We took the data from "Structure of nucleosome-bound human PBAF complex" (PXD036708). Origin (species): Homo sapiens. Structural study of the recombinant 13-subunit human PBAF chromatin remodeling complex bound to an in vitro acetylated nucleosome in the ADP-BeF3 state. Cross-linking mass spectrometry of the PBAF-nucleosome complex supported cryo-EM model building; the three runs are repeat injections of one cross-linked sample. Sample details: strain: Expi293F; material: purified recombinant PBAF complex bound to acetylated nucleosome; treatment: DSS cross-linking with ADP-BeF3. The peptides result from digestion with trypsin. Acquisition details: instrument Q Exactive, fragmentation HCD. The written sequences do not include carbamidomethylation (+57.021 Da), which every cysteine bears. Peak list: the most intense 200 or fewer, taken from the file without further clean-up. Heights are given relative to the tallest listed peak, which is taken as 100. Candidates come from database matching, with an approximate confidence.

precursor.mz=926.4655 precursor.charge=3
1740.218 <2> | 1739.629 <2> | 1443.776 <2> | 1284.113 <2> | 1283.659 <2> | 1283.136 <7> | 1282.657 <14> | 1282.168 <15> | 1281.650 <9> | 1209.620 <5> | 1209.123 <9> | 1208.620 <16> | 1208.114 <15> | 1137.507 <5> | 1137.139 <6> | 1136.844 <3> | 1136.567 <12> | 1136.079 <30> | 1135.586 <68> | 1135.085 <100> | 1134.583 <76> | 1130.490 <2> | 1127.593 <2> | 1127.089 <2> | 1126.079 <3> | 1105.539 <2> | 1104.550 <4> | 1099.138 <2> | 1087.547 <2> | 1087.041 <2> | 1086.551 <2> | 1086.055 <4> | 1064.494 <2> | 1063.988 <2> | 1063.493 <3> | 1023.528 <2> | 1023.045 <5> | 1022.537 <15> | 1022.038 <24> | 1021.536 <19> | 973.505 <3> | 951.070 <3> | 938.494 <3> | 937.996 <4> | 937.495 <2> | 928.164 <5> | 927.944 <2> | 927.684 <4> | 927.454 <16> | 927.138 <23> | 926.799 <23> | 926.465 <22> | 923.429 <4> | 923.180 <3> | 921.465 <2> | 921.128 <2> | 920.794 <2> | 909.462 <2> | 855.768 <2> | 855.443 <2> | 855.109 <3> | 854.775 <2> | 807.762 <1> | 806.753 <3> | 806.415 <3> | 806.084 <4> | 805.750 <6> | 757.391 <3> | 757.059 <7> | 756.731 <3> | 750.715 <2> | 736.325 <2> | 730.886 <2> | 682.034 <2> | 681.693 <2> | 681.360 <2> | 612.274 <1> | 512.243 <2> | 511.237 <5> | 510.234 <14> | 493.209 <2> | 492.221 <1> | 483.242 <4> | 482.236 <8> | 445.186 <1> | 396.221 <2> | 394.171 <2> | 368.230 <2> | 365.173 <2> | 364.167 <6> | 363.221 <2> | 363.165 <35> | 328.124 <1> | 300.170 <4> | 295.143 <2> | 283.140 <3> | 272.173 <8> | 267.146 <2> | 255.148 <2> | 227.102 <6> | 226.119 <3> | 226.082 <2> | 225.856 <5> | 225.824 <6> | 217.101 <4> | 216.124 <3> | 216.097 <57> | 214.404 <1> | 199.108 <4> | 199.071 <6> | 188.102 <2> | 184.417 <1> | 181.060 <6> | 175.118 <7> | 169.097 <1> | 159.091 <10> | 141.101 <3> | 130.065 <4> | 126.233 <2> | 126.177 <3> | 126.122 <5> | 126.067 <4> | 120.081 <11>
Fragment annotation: y1 (175.118) | y9 (1104.550) | y12++ (730.886) | y16++ (937.495) | y18++ (1021.536) | y19++ (1086.055) | y20++ (1134.583) | y21++ (1208.114) | y21+++ (805.750) | y22++ (1281.650) | y22+++ (854.775) | b2 (216.097) | b3 (363.165) | b4 (510.234) | b6 (736.325) | y20-NH3++ (1126.079) | b2-NH3 (199.071) | b4-H2O (492.221) | b4-NH3 (493.209) | a2 (188.102) | a4 (482.236) | prec-NH3+++ (920.794) | prec+++ (926.465) | PA-CO internal (141.101) | PA internal (169.097) | PE-CO internal (199.108) | PQ internal (226.119) | PE internal (227.102) | FF-CO internal (267.146) | LW-CO internal (272.173) | PAGG internal (283.140) | FF internal (295.143) | LW internal (300.170) | PAGGL internal (396.221) | Imm-F (120.081) | Imm-W (159.091) | b2 isotope (217.101) | b3 isotope (364.167) | b3 2nd isotope (365.173) | a4 isotope (483.242) | b4 isotope (511.237) | b4 2nd isotope (512.243) | y21+++ isotope (806.084) | y21+++ 2nd isotope (806.415) | y21+++ 3rd isotope (806.753) | y22+++ isotope (855.109) | y22+++ 2nd isotope (855.443) | prec-NH3+++ isotope (921.128) | prec-NH3+++ 2nd isotope (921.465) | prec+++ isotope (926.799) | prec+++ 2nd isotope (927.138) | y16++ isotope (937.996) | y16++ 2nd isotope (938.494) | y18++ isotope (1022.038) | y18++ 2nd isotope (1022.537) | y18++ 3rd isotope (1023.045) | y19++ isotope (1086.551) | y20++ isotope (1135.085) | y20++ 2nd isotope (1135.586) | y20++ 3rd isotope (1136.079) | y21++ isotope (1208.620) | y21++ 2nd isotope (1209.123) | y21++ 3rd isotope (1209.620)
ID: SQFFPEPAGGLWSIRPQNGWSFIR
ID confidence: fairly confident
Theoretical neutral mass: 2776.3874 Da; Precursor error: -4.6 ppm; Intensity explained: 77%; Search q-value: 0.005; Measured neutral mass: 2776.375 Da